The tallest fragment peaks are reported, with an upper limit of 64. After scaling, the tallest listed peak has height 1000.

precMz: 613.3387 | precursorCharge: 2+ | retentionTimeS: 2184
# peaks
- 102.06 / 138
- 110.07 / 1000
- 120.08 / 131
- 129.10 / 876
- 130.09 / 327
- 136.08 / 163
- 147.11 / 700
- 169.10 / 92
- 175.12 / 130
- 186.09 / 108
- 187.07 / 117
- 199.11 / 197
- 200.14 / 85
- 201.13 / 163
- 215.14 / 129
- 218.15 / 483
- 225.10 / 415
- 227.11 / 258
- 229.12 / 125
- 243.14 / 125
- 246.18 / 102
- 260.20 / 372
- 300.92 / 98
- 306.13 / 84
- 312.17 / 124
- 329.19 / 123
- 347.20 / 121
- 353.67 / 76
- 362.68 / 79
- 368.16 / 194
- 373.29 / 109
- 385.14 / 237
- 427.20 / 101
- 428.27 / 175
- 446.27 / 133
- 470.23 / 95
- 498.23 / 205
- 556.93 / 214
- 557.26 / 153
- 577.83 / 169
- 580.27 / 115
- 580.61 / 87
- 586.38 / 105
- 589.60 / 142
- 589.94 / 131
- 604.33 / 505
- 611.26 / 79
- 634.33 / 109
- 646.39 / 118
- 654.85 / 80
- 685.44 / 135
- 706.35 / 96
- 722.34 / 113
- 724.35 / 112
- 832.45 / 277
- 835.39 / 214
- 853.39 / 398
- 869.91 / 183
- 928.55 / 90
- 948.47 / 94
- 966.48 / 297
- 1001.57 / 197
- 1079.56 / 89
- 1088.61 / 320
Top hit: HSGNNTLEIIK
Confidence: 99%
Other candidates: none
Elemental formula: C52H88N16O18
Calculated mass: 1224.6463 Da
Precursor error: +13.5 ppm
Share of listed intensity explained: 54%
Bond coverage: 7 of 10
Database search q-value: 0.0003
Observed mass: 1224.663 Da
Assigned peaks:
y1: 147.11
y2: 260.20
y3: 373.29
y9: 1001.57
y10: 1088.61
b2: 225.10
b6: 611.26
b6 2+: 306.13
b7: 724.35
b7 2+: 362.68
b8: 853.39
b8 2+: 427.20
b9: 966.48
b10: 1079.56
y1-H2O: 129.10
y1-NH3: 130.09
b7-H2O 2+: 353.67
b8-H2O: 835.39
b9-H2O: 948.47
prec-H2O 2+: 604.33
int TL: 215.14
int LE: 243.14
int NTL: 329.19
imm E: 102.06
imm H: 110.07

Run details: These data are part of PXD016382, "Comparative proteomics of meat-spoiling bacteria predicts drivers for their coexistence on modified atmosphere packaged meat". Sample conditions: material: bacterial cells; medium: meat simulation medium; time: exponential growth phase. Enzyme: trypsin. Measured on Q Exactive HF-X (HCD).